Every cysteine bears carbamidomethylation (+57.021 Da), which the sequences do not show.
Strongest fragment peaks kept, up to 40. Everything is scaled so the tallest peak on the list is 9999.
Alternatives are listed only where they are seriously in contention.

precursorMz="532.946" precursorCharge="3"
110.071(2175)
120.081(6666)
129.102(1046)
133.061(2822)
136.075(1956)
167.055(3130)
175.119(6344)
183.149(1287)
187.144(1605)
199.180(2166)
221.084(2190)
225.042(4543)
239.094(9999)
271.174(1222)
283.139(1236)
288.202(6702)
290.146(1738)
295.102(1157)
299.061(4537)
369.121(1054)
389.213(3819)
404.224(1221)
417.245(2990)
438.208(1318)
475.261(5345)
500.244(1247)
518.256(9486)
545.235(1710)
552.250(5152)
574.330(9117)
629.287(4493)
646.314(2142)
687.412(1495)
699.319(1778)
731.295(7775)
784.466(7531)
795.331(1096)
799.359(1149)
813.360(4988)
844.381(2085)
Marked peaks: y1+ +R = 175.12, y4+ +TAG = 404.22, y5+ +A = 475.26, y6+ +V = 574.33, y7+ +L = 687.41, y8+ +P = 784.47, b4+ = 438.21, b5+ +N = 552.25, b6+ +F = 699.32, b7+ +N = 813.36, H immonium = 110.07, F immonium = 120.08
Sequence: HTAQNFNPLVATAGR
Estimated confidence: firm, 99%
PTMs: none
Molecular formula: C69H109N23O21
Theoretical neutral mass: 1595.8168 Da
Share of listed intensity explained: 38%
Bond coverage: 9 of 14
Measured neutral mass: 1595.816 Da
Stretches of unproven order: H1-Q4, T12-G14

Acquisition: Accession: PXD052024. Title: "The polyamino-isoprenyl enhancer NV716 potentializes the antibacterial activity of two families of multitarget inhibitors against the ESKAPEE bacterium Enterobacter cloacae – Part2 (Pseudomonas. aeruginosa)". Derived from Pseudomonas aeruginosa BWHPSA046. Proteolysis was carried out with trypsin. The instrument used was Q Exactive Plus. Peaks come from MaxQuant's processed lists, in which most multiply charged fragments are given as 1+.